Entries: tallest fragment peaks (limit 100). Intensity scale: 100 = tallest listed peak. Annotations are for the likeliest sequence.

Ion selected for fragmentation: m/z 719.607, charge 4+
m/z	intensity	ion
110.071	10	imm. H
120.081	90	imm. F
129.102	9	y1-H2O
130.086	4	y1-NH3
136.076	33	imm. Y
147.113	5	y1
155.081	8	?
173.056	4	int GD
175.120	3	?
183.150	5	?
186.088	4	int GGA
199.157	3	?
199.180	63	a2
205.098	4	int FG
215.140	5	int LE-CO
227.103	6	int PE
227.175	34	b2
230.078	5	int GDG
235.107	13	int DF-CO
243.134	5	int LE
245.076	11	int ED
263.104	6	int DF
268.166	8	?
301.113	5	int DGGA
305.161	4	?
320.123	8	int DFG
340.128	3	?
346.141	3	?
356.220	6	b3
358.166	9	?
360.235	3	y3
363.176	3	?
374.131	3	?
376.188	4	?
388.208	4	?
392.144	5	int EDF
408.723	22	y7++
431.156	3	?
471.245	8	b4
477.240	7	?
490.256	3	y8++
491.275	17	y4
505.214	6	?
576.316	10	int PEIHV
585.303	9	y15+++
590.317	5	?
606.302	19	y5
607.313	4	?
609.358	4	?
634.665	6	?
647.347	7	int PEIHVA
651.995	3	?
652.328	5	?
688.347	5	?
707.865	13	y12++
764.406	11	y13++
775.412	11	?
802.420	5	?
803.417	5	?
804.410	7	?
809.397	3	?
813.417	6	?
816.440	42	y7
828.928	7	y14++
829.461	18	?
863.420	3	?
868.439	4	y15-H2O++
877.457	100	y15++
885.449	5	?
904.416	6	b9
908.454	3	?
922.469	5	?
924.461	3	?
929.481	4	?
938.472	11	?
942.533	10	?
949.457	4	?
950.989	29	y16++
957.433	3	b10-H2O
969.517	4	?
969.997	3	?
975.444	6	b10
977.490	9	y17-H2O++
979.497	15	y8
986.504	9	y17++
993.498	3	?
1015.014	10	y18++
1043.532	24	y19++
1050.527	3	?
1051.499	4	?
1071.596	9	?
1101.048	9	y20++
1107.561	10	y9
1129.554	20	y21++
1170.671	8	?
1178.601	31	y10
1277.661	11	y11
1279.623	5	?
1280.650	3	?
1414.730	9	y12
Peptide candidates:
1. LLEDFGDGGAFPEIHVAQYPLDMGRK, almost certain, 99%
Elemental formula: C130H195N33O39S
Intensity explained: 76%

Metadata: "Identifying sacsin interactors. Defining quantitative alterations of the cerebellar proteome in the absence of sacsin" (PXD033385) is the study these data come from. Species listed for the study: Homo sapiens and Mus musculus. Proteins were proteolysed with trypsin. Precursor fragmentation: HCD.